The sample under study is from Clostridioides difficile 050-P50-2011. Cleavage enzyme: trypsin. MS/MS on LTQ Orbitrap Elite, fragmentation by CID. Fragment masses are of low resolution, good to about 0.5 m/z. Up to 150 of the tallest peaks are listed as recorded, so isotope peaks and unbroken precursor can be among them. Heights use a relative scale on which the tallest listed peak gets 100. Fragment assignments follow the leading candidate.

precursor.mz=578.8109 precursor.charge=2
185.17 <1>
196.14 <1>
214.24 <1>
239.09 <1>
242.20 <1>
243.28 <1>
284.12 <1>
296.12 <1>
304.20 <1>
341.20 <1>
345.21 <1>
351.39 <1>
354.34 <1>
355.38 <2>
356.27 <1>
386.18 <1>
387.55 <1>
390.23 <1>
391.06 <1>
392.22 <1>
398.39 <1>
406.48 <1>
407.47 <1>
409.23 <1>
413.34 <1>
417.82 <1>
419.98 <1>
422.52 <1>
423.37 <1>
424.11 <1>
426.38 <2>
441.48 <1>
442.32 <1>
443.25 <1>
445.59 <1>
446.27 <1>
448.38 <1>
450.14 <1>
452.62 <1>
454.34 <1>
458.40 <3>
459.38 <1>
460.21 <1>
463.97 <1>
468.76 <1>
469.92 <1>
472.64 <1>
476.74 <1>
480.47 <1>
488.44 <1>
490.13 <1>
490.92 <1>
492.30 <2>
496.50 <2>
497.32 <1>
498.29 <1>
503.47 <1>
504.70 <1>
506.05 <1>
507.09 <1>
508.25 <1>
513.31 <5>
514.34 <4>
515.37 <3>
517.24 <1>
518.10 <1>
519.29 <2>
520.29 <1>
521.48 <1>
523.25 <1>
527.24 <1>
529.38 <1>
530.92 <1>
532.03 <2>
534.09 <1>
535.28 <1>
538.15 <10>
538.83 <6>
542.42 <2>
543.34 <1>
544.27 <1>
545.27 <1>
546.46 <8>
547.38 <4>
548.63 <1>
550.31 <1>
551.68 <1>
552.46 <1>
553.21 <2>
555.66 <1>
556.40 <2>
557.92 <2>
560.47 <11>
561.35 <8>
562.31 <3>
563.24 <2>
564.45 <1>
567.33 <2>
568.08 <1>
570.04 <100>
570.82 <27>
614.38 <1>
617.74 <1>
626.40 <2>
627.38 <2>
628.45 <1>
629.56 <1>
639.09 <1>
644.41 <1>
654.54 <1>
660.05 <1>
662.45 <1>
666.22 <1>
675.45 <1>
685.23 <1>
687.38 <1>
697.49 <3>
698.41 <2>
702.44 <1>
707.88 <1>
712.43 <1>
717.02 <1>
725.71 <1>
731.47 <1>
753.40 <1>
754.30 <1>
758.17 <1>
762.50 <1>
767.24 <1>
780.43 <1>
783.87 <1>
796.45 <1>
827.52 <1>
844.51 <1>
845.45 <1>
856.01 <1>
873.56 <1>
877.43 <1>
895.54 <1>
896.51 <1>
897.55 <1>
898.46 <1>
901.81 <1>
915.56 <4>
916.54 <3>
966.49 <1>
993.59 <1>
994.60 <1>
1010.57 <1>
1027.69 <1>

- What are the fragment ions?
  y9++ 458.40, p-H2O++ 570.04, b6-NH3+ 627.38, b6-NH3+ isotope 628.45, y7+ 697.49, y7+ isotope 698.41, y9+ 915.56, y9+ isotope 916.54

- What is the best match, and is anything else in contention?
  QIAM(+15.99)ALSAAHK
Confidence: confident